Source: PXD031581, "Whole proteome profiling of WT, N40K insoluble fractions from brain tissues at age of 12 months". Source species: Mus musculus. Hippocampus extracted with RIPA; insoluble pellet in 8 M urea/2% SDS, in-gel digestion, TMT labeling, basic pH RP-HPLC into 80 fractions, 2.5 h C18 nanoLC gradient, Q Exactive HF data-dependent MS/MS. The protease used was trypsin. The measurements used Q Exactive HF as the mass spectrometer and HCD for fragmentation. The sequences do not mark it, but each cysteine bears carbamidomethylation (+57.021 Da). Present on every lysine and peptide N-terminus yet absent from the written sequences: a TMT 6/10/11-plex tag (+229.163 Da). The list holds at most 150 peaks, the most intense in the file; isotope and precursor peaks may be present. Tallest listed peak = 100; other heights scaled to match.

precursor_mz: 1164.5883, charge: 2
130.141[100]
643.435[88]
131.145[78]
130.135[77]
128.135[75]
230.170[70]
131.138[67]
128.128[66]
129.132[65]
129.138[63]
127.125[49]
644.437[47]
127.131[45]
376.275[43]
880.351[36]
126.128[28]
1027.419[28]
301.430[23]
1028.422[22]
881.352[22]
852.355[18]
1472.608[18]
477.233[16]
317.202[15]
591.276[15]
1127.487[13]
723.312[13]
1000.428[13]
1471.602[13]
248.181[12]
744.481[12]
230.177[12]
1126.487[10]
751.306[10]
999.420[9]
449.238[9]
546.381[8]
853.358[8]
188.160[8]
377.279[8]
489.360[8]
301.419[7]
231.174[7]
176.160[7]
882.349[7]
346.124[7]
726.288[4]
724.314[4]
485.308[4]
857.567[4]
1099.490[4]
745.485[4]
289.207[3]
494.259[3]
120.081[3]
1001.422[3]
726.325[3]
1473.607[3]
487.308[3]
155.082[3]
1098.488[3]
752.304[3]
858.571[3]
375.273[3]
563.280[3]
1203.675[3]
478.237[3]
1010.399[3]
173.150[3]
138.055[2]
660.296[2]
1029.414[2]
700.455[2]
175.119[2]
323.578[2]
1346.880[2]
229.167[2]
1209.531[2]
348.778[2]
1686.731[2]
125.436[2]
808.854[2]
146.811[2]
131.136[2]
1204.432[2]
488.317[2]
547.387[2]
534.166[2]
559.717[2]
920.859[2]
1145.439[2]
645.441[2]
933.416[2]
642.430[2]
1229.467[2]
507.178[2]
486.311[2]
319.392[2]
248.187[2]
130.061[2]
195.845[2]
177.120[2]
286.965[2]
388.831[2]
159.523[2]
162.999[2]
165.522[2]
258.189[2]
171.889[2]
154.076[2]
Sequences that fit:
  SCNCEFVTEDLTPGLK - confident, 99%
Monoisotopic mass: 2327.1543 Da
Mass error: +3.3 ppm
Share of listed intensity explained: 88%
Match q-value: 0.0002
From protein: Potassium voltage-gated channel subfamily KQT member 2 (Kcnq2, Q9Z351)
Protein positions: 495-510
Taxon: Mus musculus
Precursor neutral mass: 2327.162 Da
Peak assignments: 120.081: imm F, 126.128: reporter, 127.125: reporter, 127.131: reporter, 128.128: reporter, 128.135: reporter, 129.132: reporter, 129.138: reporter, 130.135: reporter, 130.141: reporter, 131.136: reporter, 131.138: reporter, 131.145: reporter, 155.082: int. PG, 230.170: tag ion, 231.174: tag ion isotope, 289.207: a1, 317.202: b1, 346.124: int. TED, 376.275: y1, 377.279: y1 isotope, 449.238: a2, 477.233: b2, 478.237: b2 isotope, 489.360: y2, 546.381: y3, 547.387: y3 isotope, 563.280: a3, 591.276: b3, 643.435: y4, 644.437: y4 isotope, 645.441: y4 2nd isotope, 723.312: a4, 724.314: a4 isotope, 744.481: y5, 745.485: y5 isotope, 751.306: b4, 752.304: b4 isotope, 852.355: a5, 853.358: a5 isotope, 857.567: y6, 858.571: y6 isotope, 880.351: b5, 881.352: b5 isotope, 882.349: b5 2nd isotope, 999.420: a6, 1010.399: b6-NH3, 1027.419: b6, 1028.422: b6 isotope, 1098.488: a7, 1126.487: b7, 1127.487: b7 isotope, 1209.531: b8-H2O, 1471.602: b10, 1472.608: b10 isotope, 1473.607: b10 2nd isotope